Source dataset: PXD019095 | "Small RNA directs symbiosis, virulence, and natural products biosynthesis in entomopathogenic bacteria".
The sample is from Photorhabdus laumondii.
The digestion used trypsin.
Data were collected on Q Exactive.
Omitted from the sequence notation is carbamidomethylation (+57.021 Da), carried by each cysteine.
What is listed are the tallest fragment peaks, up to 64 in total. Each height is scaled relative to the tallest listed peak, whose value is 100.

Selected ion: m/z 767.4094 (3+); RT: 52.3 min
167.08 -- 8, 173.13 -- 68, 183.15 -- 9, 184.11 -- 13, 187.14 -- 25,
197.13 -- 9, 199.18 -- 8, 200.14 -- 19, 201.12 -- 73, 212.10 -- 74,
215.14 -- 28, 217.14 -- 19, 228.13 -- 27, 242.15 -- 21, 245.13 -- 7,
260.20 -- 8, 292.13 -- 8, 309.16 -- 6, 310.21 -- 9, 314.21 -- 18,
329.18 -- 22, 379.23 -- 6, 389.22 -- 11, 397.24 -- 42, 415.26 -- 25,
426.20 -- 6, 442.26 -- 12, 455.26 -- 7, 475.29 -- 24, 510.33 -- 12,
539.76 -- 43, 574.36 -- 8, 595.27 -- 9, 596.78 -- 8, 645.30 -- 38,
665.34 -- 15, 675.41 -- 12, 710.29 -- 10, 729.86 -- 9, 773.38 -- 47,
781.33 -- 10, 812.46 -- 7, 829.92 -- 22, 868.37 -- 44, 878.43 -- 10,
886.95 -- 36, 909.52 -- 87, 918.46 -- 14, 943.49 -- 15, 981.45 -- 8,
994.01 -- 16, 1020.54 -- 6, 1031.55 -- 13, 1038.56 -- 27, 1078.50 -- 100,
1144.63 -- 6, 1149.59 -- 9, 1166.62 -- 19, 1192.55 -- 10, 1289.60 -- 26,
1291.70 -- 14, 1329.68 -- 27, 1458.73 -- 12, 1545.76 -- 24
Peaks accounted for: y2 +LK (260.20) | y4 +SQ (475.29) | y5 +V (574.36) | y6 +T (675.41) | y7 +H (812.46) | y8 +P (909.52) | y8^2+ (455.26) | y9 +E (1038.56) | y10 +Q (1166.62) | y11 +Y (1329.68) | y11^2+ (665.34) | y12 +E (1458.73) | y12^2+ (729.86) | y13 +S (1545.76) | y13^2+ (773.38) | y14^2+ +L (829.92) | y15^2+ +N (886.95) | y16^2+ +I (943.49) | y17^2+ +T (994.01) | b2 +SL (201.12) | b3 +I (314.21) | b4 +T (415.26) | y9-H2O (1020.54) | y10-NH3 (1149.59) | y15-NH3^2+ (878.43) | b4-H2O (397.24) | b5-H2O (510.33) | a2 (173.13) | IT-CO internal (187.14) | IT-H2O internal (197.13) | IN-CO internal (200.14) | IT internal (215.14) | IN internal (228.13) | YQ internal (292.13) | TIN internal (329.18) | ITIN internal (442.26)
First choice: SLITINLSEYQEPHTVSQLK (confidence 0.99)
Chemical formula: C102H166N26O34
Calculated mass: 2299.2060 Da
Precursor error: +0.2 ppm
Intensity explained: 60%
Precursor neutral mass: 2299.206 Da
Further peaks fit a co-eluting peptide: LQFLINNLTNSQK [z=2] - b2 (242.15) | b3 (389.22) | y8 (918.46) | y9 (1031.55) | y10 (1144.63) | y11 (1291.70)